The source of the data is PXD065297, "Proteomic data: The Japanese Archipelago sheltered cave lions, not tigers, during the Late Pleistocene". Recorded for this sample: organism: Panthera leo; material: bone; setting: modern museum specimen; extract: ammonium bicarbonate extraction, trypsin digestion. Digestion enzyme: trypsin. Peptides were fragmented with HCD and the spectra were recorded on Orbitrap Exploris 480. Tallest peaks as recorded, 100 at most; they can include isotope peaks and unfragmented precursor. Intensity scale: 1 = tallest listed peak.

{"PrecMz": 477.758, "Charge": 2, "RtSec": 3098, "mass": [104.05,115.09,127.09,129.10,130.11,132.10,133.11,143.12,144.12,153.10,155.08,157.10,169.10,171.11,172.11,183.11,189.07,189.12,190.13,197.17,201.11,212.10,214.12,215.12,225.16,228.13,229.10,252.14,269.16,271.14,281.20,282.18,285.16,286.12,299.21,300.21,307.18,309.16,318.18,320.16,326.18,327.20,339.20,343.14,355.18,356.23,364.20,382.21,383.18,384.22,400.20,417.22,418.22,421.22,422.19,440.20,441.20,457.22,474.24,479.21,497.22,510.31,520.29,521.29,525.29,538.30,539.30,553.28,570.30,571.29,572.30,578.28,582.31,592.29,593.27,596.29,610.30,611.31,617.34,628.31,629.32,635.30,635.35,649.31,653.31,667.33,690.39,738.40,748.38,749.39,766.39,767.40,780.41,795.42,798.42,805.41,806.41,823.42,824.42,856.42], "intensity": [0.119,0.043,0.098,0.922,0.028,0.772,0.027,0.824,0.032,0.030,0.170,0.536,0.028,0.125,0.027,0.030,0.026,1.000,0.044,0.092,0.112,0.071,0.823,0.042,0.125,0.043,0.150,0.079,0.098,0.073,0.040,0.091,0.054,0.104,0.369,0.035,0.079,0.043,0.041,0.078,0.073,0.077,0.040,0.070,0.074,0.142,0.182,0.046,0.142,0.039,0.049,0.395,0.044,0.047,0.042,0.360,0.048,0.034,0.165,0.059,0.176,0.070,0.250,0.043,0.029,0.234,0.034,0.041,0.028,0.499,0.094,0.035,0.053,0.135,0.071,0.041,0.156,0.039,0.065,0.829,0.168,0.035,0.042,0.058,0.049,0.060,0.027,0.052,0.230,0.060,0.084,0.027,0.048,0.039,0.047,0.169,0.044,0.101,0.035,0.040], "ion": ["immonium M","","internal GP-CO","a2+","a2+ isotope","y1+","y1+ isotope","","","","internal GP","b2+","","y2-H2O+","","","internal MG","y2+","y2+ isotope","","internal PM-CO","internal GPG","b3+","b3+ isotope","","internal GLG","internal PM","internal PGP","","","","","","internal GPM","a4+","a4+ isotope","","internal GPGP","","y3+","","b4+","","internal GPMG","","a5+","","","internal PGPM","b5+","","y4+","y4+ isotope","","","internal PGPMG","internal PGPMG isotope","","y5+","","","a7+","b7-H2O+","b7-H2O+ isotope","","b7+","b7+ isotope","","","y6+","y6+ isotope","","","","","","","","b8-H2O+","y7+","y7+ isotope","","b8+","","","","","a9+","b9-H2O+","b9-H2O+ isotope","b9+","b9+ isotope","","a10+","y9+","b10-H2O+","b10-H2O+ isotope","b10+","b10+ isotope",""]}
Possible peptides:
  GVGLGPGPMGL (99%)
PTMs: none
Elemental formula: C42H71N11O12S
Theoretical neutral mass: 953.5004 Da
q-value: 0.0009
Protein: Collagen type I alpha 2 chain (COL1A2, A0A8C8XMR9)
Residues: 86-96
Precursor neutral mass: 953.501 Da
Termini: one end was not made by the enzyme
Stretches of unproven order: G1-V2